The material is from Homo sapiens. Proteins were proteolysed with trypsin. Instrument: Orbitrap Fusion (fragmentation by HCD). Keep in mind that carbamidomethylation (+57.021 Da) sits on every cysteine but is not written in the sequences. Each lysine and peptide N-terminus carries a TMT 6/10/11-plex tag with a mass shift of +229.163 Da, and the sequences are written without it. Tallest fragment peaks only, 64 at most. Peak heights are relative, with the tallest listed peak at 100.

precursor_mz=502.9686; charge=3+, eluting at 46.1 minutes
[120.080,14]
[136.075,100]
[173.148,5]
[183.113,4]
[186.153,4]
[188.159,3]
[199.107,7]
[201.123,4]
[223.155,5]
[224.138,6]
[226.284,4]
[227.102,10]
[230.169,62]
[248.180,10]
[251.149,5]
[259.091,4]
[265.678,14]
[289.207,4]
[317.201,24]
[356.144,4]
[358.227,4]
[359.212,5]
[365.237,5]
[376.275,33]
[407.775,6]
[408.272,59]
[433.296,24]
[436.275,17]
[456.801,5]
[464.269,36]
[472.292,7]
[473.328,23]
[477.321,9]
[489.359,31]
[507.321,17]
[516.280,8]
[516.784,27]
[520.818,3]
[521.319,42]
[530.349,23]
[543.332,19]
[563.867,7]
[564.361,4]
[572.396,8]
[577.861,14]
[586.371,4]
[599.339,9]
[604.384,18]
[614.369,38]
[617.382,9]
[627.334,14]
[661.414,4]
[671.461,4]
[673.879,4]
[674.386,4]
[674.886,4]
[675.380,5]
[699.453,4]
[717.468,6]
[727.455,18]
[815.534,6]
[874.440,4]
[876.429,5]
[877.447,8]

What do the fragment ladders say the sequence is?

Precursor record: m/z 502.9686 | charge 3+ | neutral mass 1505.884 Da.

y ladder (C-terminus first), start = water + proton (19.018):
y1 376.275: +357.257 = K(+229.16)
y2 433.296: +57.021 = G
y3 530.349: +97.053 = P
y4 617.382: +87.033 = S
The last y ion falls 889.51 short of MH+, which corresponds to an unread stretch

b ions: N-terminus first, starting mass one proton (1.007):
b1 359.212: +358.205 = E with the terminal +229.16
b2 472.292: +113.080 = L/I
b3 543.332: +71.040 = A
b4 614.369: +71.037 = A
b5 727.455: +113.086 = L/I

The complement of y 617.382 lies 163.06 from b 727.455: Y

The spectrum matches ELAALYSPGK, whose calculated mass is 1505.886 Da. The masses do not tell L from I, so that choice is not read from the ladders.

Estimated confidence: 0.99
Identified fragments: 136.08 imm. Y | 230.17 tag ion | 265.68 y3(2+) | 359.21 b1 | 376.28 y1 | 433.30 y2 | 472.29 b2 | 530.35 y3 | 543.33 b3 | 586.37 a4 | 614.37 b4 | 617.38 y4 | 699.45 a5 | 727.46 b5